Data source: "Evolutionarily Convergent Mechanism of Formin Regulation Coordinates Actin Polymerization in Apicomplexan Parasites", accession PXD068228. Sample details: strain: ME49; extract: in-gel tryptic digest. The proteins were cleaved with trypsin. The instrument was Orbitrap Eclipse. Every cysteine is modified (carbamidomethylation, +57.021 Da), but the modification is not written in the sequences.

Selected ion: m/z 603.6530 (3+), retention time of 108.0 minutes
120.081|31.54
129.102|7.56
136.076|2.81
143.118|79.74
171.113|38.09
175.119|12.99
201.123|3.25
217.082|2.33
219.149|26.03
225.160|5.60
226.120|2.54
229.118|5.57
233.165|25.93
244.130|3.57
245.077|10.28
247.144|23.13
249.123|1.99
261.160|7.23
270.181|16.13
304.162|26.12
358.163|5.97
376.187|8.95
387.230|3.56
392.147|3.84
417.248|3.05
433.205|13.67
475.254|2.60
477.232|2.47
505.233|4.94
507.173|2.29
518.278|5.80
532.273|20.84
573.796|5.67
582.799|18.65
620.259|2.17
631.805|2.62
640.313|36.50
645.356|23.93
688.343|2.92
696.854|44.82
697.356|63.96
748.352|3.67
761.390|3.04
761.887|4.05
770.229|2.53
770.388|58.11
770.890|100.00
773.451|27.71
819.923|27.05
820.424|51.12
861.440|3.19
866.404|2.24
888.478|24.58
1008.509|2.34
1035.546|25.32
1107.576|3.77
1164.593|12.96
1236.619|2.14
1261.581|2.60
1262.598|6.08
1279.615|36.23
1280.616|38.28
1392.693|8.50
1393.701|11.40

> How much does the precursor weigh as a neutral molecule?
1807.937 Da, from (m/z − 1.00728) × 3.

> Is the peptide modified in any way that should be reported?
No reportable modification.

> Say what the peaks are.
175.119 (y1), 304.162 (y2), 433.205 (y3), 532.273 (y4), 773.451 (y6), 387.230 (y6++), 888.478 (y7), 1035.546 (y8), 518.278 (y8++), 1279.615 (y10), 640.313 (y10++), 1392.693 (y11), 696.854 (y11++), 770.388 (y12++), 819.923 (y13++), 171.113 (b2), 270.181 (b3), 417.248 (b4), 645.356 (b6), 1164.593 (b10), 582.799 (b10++), 1262.598 (y10-NH3), 631.805 (y10-NH3++), 688.343 (y11-NH3++), 761.390 (y12-H2O++), 573.796 (b10-H2O++), 143.118 (a2), 201.123 (internal ID-CO), 217.082 (internal DE-CO), 219.149 (internal VF-CO), 229.118 (internal ID), 233.165 (internal FI-CO), 244.130 (internal DK), 245.077 (internal DE), 247.144 (internal VF), 261.160 (internal FI), 358.163 (internal IDE), 376.187 (internal FID), 392.147 (internal DEF), 475.254 (internal VFID), 505.233 (internal FIDE), 507.173 (internal DEFD), 120.081 (F immonium), 697.356 (y11++ iso1), 761.887 (y12-H2O++ iso1), 770.890 (y12++ iso1), 820.424 (y13++ iso1), 1280.616 (y10 iso1), 1393.701 (y11 iso1)

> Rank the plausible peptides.
1. GIVFIDEFDKLVEER (0.99)

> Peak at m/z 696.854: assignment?
The peak at m/z 696.854 is assigned to y11++, which represents the last 11 residues (IDEFDKLVEER), charge 2+.

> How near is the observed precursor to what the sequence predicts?
Theoretical m/z = 603.6525, thus error = +0.9 ppm.

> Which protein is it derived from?
ATP-dependent hsl protease ATP-binding subunit hslU, putative (TGME49_210730, A0A125YG24), residues 477 to 491.